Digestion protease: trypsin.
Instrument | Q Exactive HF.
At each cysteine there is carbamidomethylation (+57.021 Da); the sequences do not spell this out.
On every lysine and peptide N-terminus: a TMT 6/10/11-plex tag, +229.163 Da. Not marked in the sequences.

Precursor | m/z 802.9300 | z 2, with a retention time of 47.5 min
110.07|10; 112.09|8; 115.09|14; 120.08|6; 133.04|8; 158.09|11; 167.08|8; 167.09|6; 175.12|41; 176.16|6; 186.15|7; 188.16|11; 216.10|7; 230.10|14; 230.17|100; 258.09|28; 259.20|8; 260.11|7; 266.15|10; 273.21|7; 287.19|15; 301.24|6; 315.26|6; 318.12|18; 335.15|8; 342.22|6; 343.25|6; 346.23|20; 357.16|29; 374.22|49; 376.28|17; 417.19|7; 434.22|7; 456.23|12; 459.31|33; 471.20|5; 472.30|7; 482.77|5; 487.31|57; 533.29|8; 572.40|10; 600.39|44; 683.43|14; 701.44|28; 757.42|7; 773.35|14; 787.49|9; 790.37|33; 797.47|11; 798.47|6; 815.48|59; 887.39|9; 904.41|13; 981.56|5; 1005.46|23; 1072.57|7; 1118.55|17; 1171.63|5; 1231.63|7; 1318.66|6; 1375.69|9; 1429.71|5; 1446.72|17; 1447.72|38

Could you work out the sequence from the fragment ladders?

Since the precursor at m/z 802.9300 has charge 2+, its neutral mass is 1603.845 Da.

The y-ion series, read from the C-terminus, with a start of 19.018 (water plus a proton):
y1 175.12: +156.10 = R
y2 335.15: +160.03 = C(+57.02)
y3 434.22: +99.07 = V
y4 533.29: +99.07 = V
y6 790.37: +257.08 = a gap that may be C(+57.02) + P (this step gives no order)
y7 904.41: +114.04 = N
y8 1005.46: +101.05 = T
y9 1118.55: +113.09 = L/I
y10 1231.63: +113.08 = L/I
y11 1318.66: +87.03 = S
Taking the last y ion from MH+ leaves 286.19 = G with the terminal +229.16

b ions in order from the N-terminus, measured from a proton (1.007):
b1 287.19: +286.18 = G with the terminal +229.16
b2 374.22: +87.03 = S
b3 487.31: +113.09 = L/I
b4 600.39: +113.08 = L/I
b5 701.44: +101.05 = T
b6 815.48: +114.04 = N
b8 1072.57: +257.09 = a gap that may be C(+57.02) + P, or E + Q (this step gives no order)
b9 1171.63: +99.06 = V
MH+ - H2O - last b ion: 415.21 = residues left unassigned

What the steps support is GSLLTN<257.09>VVCR; they leave the rest open. L is written for L/I.

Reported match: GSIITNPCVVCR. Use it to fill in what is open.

Gap 257.09 -> PC[Carbamidomethyl] (257.083)
Its calculated mass is 1603.838 Da, and the precursor gives 1603.845.

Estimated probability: 0.99
Fragment annotation: {"175.12": "y1", "335.15": "y2", "434.22": "y3", "533.29": "y4", "790.37": "y6", "904.41": "y7", "1005.46": "y8", "1118.55": "y9", "1231.63": "y10", "1318.66": "y11", "287.19": "b1", "374.22": "b2", "487.31": "b3", "600.39": "b4", "701.44": "b5", "815.48": "b6", "1072.57": "b8", "1171.63": "b9", "158.09": "y1-17", "318.12": "y2-17", "417.19": "y3-17", "773.35": "y6-17", "887.39": "y7-17", "683.43": "b5-18", "797.47": "b6-18", "259.20": "a1", "346.23": "a2", "459.31": "a3", "572.40": "a4", "787.49": "a6", "216.10": "int. TN", "230.10": "int. PC-28", "258.09": "int. PC", "260.11": "int. CV", "357.16": "int. PCV", "456.23": "int. PCVV", "471.20": "int. NPCV", "112.09": "imm(R-17)", "133.04": "imm(C(cam))", "230.17": "tag ion"}